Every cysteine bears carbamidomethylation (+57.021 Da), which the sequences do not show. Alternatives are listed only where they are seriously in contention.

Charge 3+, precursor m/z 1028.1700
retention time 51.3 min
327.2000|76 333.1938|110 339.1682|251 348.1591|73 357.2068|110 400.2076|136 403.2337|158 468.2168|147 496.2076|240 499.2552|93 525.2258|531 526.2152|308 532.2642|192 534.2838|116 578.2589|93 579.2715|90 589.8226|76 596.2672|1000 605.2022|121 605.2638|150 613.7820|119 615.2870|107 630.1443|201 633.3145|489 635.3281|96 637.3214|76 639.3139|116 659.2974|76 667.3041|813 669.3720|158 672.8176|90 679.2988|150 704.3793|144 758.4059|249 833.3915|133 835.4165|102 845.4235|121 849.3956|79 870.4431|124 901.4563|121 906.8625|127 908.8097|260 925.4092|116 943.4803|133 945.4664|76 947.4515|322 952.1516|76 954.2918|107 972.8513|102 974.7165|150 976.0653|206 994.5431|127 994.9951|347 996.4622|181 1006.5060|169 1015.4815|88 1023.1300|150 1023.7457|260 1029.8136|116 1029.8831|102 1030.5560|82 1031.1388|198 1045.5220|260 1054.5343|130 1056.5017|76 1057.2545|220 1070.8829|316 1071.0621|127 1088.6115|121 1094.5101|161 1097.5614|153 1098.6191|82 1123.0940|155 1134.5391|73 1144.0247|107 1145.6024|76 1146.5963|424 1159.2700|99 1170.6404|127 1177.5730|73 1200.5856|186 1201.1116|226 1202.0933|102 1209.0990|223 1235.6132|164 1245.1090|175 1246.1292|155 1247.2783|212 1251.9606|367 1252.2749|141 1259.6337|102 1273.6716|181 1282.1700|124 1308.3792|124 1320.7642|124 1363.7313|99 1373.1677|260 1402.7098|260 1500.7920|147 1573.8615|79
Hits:
1) [Gln->pyro-Glu]-QQVEGAAQEAVTSAGTAVQQVVDQATEAGQK, very likely
Modifications: cyclisation to pyroglutamate on the N-terminus
Calculated monoisotopic mass: 3081.4851 Da
Bonds covered: 13 of 30
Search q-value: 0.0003
Protein's organism: Ovis aries
Residues the ladder does not order: Q1-V3, Q8-V11, T12-A17, V18-Q19, D23-A25, A28-K31
Annotated peaks: 596.2672: b6 | 667.3041: b7 | 525.2258: b5 | 633.3145: y6 | 994.9951: y20^2 | 947.4515: y9 | 339.1682: b3 | 532.2642: y5 | 1235.6132: y25-NH3^2 | 1094.5101: b11 | 403.2337: y4 | 468.2168: b4 | 1500.7920: y14 | 1071.0621: y22-H2O^2 | 639.3139: a7 | 578.2589: b6-H2O | 327.2000: QVV internal | 637.3214: y12^2 | 1145.6024: y11

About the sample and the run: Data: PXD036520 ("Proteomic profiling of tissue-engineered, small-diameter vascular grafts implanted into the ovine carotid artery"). Species: Ovis aries. Proteolytic enzyme: trypsin. Recorded on timsTOF Pro.